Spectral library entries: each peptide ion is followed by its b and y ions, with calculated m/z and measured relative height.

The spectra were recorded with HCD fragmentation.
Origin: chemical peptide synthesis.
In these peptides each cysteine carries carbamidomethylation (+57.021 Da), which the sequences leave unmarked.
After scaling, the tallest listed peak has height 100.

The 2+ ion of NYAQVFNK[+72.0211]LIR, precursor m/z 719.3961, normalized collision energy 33
<peaks>
[175.119] 36.9 "y1"
[278.114] 65.5 "b2"
[288.203] 16.5 "y2"
[349.151] 48.4 "b3"
[401.287] 10.8 "y3"
[431.761] 1.4 "y6^2"
[477.209] 10.8 "b4"
[576.278] 3.6 "b5"
[601.403] 9.9 "y4"
[715.446] 28.6 "y5"
[862.515] 100.0 "y6"
[961.583] 79.7 "y7"
[1089.641] 75.9 "y8"
[1160.679] 93.3 "y9"
</peaks>

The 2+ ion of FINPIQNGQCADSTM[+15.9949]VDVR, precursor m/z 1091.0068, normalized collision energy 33
<peaks>
[175.119] 41.7 "y1"
[261.160] 28.6 "b2"
[274.187] 100.0 "y2"
[375.203] 30.1 "b3"
[389.214] 24.7 "y3"
[472.255] 13.6 "b4"
[488.283] 11.5 "y4"
[635.318] 9.3 "y5"
[823.398] 23.4 "y7"
[938.425] 17.7 "y8"
[1009.462] 15.2 "y9"
</peaks>

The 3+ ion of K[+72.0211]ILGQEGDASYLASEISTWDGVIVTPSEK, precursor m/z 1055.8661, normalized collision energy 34
<peaks>
[147.113] 20.3 "y1"
[276.155] 7.6 "y2"
[314.207] 18.3 "b2"
[363.187] 11.1 "y3"
[427.292] 15.0 "b3"
[457.235] 7.7 "b8^2"
[460.240] 100.0 "y4"
[561.288] 55.1 "y5"
[660.356] 33.9 "y6"
[674.343] 10.5 "b12^2"
[741.414] 19.8 "b6"
[773.440] 23.8 "y7"
[929.530] 15.4 "y9"
[1044.557] 25.1 "y10"
[1071.532] 15.0 "b10"
[1230.636] 15.6 "y11"
[1234.595] 21.6 "b11"
[1531.800] 7.7 "y14"
</peaks>

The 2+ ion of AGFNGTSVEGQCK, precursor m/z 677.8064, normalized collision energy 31
<peaks>
[129.066] 15.4 "b2"
[147.113] 100.0 "y1"
[276.134] 12.6 "b3"
[307.143] 46.3 "y2"
[390.177] 10.8 "b4"
[435.202] 9.4 "y3"
[454.711] 5.0 "y8^2"
[492.223] 38.5 "y4"
[540.243] 3.7 "y10^2"
[548.246] 15.2 "b6"
[621.266] 44.9 "y5"
[720.334] 21.8 "y6"
[734.347] 4.7 "b8"
[807.367] 53.1 "y7"
[908.414] 8.4 "y8"
[920.411] 3.0 "b10"
[965.436] 51.0 "y9"
[1048.469] 7.8 "b11"
[1079.479] 20.2 "y10"
[1283.568] 1.0 "y12"
</peaks>

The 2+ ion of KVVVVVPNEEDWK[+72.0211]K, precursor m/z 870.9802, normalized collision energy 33
<peaks>
[147.113] 7.0 "y1"
[228.171] 5.6 "b2"
[327.239] 14.0 "b3"
[347.229] 9.9 "y2"
[426.307] 14.3 "b4"
[525.376] 18.2 "b5"
[533.308] 15.8 "y3"
[559.262] 6.1 "y8^2"
[624.444] 16.7 "b6"
[648.335] 9.5 "y4"
[658.330] 21.8 "y10^2"
[777.378] 2.9 "y5"
[906.420] 2.9 "y6"
[1020.463] 4.7 "y7"
[1117.516] 100.0 "y8"
[1216.584] 30.3 "y9"
[1315.653] 18.2 "y10"
[1414.721] 11.6 "y11"
[1513.790] 11.7 "y12"
[1612.858] 3.4 "y13"
</peaks>

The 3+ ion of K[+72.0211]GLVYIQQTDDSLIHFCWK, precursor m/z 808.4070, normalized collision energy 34
<peaks>
[147.113] 16.2 "y1"
[258.145] 59.0 "b2"
[333.192] 12.3 "y2"
[371.229] 100.0 "b3"
[470.297] 16.1 "b4"
[633.361] 13.2 "b5"
[746.445] 4.7 "b6"
</peaks>

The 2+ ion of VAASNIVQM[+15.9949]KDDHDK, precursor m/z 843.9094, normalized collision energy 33
<peaks>
[147.113] 11.2 "y1"
[171.113] 100.0 "b2"
[242.150] 44.1 "b3"
[262.140] 40.5 "y2"
[399.199] 74.4 "y3"
[443.225] 29.8 "b5"
[514.226] 37.1 "y4"
[556.309] 42.0 "b6"
[629.253] 35.9 "y5"
[723.338] 20.4 "y12^2"
[757.348] 42.7 "y6"
[758.857] 41.9 "y13^2"
[770.857] 20.7 "b14^2"
[794.375] 26.0 "y14^2"
[904.383] 28.6 "y7"
[1032.442] 47.5 "y8"
[1131.510] 94.8 "y9"
[1244.594] 29.8 "y10"
[1288.620] 14.2 "b12"
[1358.637] 21.1 "y11"
[1445.669] 24.8 "y12"
[1516.706] 17.8 "y13"
</peaks>

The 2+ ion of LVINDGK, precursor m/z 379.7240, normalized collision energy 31
<peaks>
[147.113] 9.3 "y1"
[204.134] 16.3 "y2"
[213.160] 37.6 "b2"
[273.648] 1.1 "y5^2"
[319.161] 14.2 "y3"
[326.244] 0.1 "b3"
[433.204] 16.1 "y4"
[440.287] 0.2 "b4"
[546.288] 100.0 "y5"
[555.314] 1.9 "b5"
[612.335] 0.9 "b6"
[645.357] 26.3 "y6"
</peaks>

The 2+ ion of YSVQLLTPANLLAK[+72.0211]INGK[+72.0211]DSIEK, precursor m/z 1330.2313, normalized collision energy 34
<peaks>
[147.113] 17.0 "y1"
[251.103] 32.5 "b2"
[276.155] 14.6 "y2"
[350.171] 13.7 "b3"
[389.239] 13.1 "y3"
[476.271] 37.1 "y4"
[478.230] 53.3 "b4"
[591.298] 46.2 "y5"
[591.314] 46.2 "b5"
[791.415] 13.8 "y6"
[848.436] 58.6 "y7"
[962.479] 100.0 "y8"
[1075.563] 69.5 "y9"
[1275.679] 54.9 "y10"
[1346.716] 62.3 "y11"
[1459.800] 18.0 "y12"
[1855.017] 40.7 "y16"
</peaks>

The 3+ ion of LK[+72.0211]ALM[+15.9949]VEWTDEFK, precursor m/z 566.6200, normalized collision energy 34
<peaks>
[147.113] 44.0 "y1"
[294.181] 9.5 "y2"
[314.207] 2.6 "b2"
[423.224] 3.5 "y3"
[538.251] 10.0 "y4"
[639.298] 5.7 "y5"
[657.308] 100.0 "y10^2"
[776.374] 6.9 "b12^2"
[954.420] 14.9 "y7"
[1313.608] 7.9 "y10"
</peaks>

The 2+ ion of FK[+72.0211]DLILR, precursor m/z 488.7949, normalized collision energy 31
<peaks>
[175.119] 34.9 "y1"
[288.203] 13.5 "y2"
[315.203] 0.2 "y5^2"
[348.192] 14.2 "b2"
[401.287] 10.6 "y3"
[415.261] 9.1 "y6^2"
[463.219] 9.7 "b3"
[514.371] 22.4 "y4"
[576.303] 3.2 "b4"
[629.398] 100.0 "y5"
[689.387] 1.2 "b5"
[802.471] 0.1 "b6"
[829.514] 30.2 "y6"
</peaks>

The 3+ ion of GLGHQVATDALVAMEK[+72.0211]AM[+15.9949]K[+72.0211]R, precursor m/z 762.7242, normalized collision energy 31
<peaks>
[171.113] 6.2 "b2"
[175.119] 100.0 "y1"
[228.134] 26.3 "b3"
[247.130] 2.4 "b5^2"
[297.157] 2.2 "y4^2"
[375.235] 30.4 "y2"
[440.220] 19.7 "b9^2"
[461.737] 11.9 "y6^2"
[475.738] 51.8 "b10^2"
[493.252] 16.6 "b5"
[522.270] 24.8 "y3"
[527.257] 28.3 "y7^2"
[532.280] 15.4 "b11^2"
[562.776] 3.6 "y8^2"
[581.814] 4.1 "b12^2"
[592.320] 24.7 "b6"
[593.308] 68.7 "y4"
[612.310] 11.7 "y9^2"
[617.333] 6.3 "b13^2"
[747.375] 13.5 "b15^2"
[761.884] 16.9 "y12^2"
[793.424] 58.1 "y5"
[812.408] 19.6 "y13^2"
[847.433] 3.7 "b16^2"
[897.460] 7.9 "y15^2"
[922.466] 28.7 "y6"
[950.469] 67.3 "b10"
[961.490] 8.0 "y16^2"
[1053.507] 30.1 "y7"
[1063.553] 57.8 "b11"
[1124.544] 26.1 "y8"
[1162.621] 2.9 "b12"
[1223.612] 18.9 "y9"
[1233.659] 2.9 "b13"
[1336.696] 4.1 "y10"
</peaks>

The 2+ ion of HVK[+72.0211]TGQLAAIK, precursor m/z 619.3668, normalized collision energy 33
<peaks>
[147.113] 69.2 "y1"
[237.135] 92.3 "b2"
[260.197] 33.7 "y2"
[331.234] 25.3 "y3"
[362.193] 26.3 "b6^2"
[402.271] 21.1 "y4"
[418.735] 47.0 "b7^2"
[437.251] 20.5 "b3"
[454.253] 35.7 "b8^2"
[515.355] 9.9 "y5"
[538.298] 6.5 "b4"
[550.837] 5.2 "y10^2"
[595.320] 8.7 "b5"
[700.435] 15.0 "y7"
[723.378] 66.2 "b6"
[801.483] 41.0 "y8"
[836.462] 31.5 "b7"
[907.500] 39.4 "b8"
[978.537] 96.5 "b9"
[1001.599] 100.0 "y9"
[1091.621] 14.5 "b10"
[1100.667] 36.0 "y10"
</peaks>

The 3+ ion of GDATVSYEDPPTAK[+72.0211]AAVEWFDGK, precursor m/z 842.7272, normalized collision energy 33
<peaks>
[147.113] 16.0 "y1"
[173.056] 14.5 "b2"
[204.134] 60.5 "y2"
[244.093] 31.4 "b3"
[319.161] 80.2 "y3"
[345.140] 35.2 "b4"
[444.209] 24.5 "b5"
[466.230] 75.1 "y4"
[531.241] 10.5 "b6"
[652.309] 94.3 "y5"
[746.378] 17.4 "y13^2"
[781.352] 76.4 "y6"
[794.904] 92.8 "y14^2"
[880.420] 67.2 "y7"
[938.374] 12.8 "b9"
[951.457] 97.6 "y8"
[1022.494] 100.0 "y9"
[1222.610] 31.5 "y10"
[1293.647] 18.4 "y11"
[1304.564] 20.5 "b13"
[1394.695] 10.8 "y12"
[1491.748] 18.0 "y13"
[1504.680] 4.2 "b14"
[1588.801] 14.6 "y14"
</peaks>